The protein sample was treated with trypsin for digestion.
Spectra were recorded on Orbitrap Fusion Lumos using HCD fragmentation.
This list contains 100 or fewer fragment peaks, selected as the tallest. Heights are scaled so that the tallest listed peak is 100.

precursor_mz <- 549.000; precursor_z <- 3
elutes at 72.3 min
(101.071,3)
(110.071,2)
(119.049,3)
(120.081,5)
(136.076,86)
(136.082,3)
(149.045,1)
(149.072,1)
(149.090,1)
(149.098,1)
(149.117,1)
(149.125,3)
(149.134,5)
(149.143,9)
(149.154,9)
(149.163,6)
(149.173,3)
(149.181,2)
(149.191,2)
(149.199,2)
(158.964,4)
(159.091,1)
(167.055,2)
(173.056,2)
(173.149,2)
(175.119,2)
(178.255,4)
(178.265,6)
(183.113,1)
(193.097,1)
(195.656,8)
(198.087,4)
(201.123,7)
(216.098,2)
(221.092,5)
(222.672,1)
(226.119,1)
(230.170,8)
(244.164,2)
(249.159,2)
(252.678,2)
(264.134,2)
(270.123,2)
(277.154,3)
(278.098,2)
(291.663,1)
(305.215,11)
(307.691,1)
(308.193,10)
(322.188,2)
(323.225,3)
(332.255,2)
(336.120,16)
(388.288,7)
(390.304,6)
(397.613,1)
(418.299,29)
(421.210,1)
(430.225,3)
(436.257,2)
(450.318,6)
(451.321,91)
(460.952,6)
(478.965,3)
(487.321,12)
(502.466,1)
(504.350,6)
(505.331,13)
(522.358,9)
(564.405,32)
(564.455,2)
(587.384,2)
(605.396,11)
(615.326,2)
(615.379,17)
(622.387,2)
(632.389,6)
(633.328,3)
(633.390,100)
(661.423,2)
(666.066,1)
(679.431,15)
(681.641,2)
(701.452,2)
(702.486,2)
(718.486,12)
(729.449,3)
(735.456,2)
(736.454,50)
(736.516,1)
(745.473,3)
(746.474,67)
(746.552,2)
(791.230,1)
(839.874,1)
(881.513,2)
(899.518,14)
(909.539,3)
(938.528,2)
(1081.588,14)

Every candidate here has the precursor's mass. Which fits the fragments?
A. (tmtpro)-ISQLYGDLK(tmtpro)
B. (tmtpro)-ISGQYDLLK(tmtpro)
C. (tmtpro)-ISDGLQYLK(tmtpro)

Option A. The b and y ions that match come to 11 for A, 5 for B and 5 for C.

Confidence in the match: 99%
Fragment assignments:
101.071,imm Q
136.076,imm Y
173.056,internal GD
193.097,internal YG-CO
198.087,internal SQ-H2O
216.098,internal SQ
221.092,internal YG
249.159,internal LY-CO
277.154,internal LY
305.215,cleaved tag
336.120,internal YGD
390.304,a1+
418.299,b1+
451.321,y1+
487.321,b2-H2O+
505.331,b2+
564.405,y2+
605.396,a3+
615.379,b3-H2O+
633.390,b3+
661.423,y3-H2O+
679.431,y3+
729.449,b4-NH3+
736.454,y4+
746.474,b4+
881.513,y5-H2O+
899.518,y5+
909.539,b5+
1081.588,b7+